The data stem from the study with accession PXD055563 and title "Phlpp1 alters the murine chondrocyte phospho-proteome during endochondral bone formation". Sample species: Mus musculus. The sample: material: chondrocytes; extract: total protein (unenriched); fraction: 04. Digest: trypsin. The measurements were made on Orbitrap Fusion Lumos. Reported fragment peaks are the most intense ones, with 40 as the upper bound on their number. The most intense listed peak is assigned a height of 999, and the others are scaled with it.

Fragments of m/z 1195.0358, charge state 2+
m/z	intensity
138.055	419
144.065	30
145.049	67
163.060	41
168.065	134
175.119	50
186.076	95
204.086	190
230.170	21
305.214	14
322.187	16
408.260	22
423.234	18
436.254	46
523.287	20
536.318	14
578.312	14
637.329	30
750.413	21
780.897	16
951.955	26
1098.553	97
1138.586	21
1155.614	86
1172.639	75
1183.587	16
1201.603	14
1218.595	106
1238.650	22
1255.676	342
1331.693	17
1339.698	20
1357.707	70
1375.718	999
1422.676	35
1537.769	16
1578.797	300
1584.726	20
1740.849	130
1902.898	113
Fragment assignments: y1 +R at 175.119 | y2 +F at 322.187 | y3 +T at 423.234 | y4 +I at 536.318 | b1 +(+304.21)-M at 436.254 | b2 +S at 523.287 | b3 +N at 637.329 | b4 +I at 750.413 | a1 at 408.260 | ox HexNAc fragment at 138.055 | ox HexNAc fragment at 144.065 | ox HexNAc-2H2O at 168.065 | ox HexNAc-H2O at 186.076 | ox HexNAc at 204.086 | Y4^2+ at 951.955 | Y0 at 1172.639 | Y1 at 1375.718 | Y2 at 1578.797 | Y3 at 1740.849 | Y4 at 1902.898 | cleaved tag at 305.214
Hits:
- (+304.21)-MSN(+1216.42)ITFR	90%
Modifications: a TMTpro tag on the N-terminus and an N-glycan of composition HexNAc2Hex5 on N3
Formula: C91[13C]7H162N14[15N]2O49S
Precursor error: -0.1 ppm
Backbone bonds with an ion: 6 of 6
Source protein: Prenylcysteine oxidase 1 (Pcyox1, Q9CQF9)
Location: 321-327
Species: Mus musculus
Stretches of unproven order: none